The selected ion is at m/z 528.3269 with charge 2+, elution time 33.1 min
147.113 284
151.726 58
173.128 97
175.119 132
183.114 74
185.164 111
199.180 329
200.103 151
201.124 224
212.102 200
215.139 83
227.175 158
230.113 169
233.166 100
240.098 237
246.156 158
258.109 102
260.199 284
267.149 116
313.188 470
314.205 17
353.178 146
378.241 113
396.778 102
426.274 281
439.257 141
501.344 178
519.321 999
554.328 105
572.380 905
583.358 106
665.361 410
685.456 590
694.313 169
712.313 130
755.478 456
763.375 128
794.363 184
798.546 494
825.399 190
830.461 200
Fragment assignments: 147.113: y1 +K, 260.199: y2 +I, 501.344: y4 +QI, 572.380: y5 +A, 685.456: y6 +I, 798.546: y7 +I, 258.109: b2 +QE, 240.098: b2-H2O, 353.178: b3-H2O, 665.361: b6-H2O, 230.113: a2, 519.321: prec-H2O 2+, 199.180: int. II-CO, 200.103: int. AQ, 227.175: int. II, 313.188: int. IAQ, 426.274: int. IIAQ
Leading candidate: QEIIAQIIK
Confidence in the match: 0.99
Alternatives: none in contention
Intensity explained: 65% | Backbone bonds with an ion: 6 of 8 | Precursor neutral mass: 1054.639 Da | Order not fixed by the main ion series: Q1-E2, Q6-I7

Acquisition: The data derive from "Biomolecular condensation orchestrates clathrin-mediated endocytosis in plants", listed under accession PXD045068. Sample: Arabidopsis thaliana. For digestion, trypsin was used. Measurements were performed with Q Exactive as the instrument.